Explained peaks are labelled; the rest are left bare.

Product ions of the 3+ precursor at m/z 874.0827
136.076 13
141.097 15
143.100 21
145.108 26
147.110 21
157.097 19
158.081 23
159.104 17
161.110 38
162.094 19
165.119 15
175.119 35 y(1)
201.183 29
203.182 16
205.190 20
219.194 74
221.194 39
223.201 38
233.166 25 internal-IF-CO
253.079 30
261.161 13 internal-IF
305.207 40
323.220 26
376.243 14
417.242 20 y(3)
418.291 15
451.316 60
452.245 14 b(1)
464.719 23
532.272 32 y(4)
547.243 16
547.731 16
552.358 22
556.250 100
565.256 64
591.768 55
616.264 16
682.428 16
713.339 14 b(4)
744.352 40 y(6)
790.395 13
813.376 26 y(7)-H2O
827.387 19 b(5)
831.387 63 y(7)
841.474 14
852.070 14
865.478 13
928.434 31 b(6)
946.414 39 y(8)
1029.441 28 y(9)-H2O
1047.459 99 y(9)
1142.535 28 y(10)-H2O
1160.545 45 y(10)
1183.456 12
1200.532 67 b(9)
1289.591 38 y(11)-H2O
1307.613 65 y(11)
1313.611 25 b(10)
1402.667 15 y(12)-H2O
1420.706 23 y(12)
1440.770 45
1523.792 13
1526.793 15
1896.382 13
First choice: (+304.21)-M(+15.99)SSSNTNSAIFLTDSPDDIER
Reliability: 0.99
Chemical formula: C101[13C]7H174N29[15N]O43S
Precursor mass error: -0.5 ppm
Share of listed intensity explained: 42%
Cleavages seen: 14 of 20
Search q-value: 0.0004
Protein: Tryptophan--tRNA ligase, cytoplasmic (PTTT1_LOCUS34907, A0A8J9TH53)
Order not fixed by the main ion series: N7-A9, P16-D17, I19-E20

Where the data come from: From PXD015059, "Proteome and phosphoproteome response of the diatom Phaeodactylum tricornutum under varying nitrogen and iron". Biological source: Phaeodactylum tricornutum. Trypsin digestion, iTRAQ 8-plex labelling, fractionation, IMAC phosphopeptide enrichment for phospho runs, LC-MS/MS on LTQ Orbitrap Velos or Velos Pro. Experimental condition: material: cells. The digest was prepared with trypsin. Spectrometer: LTQ Orbitrap Velos.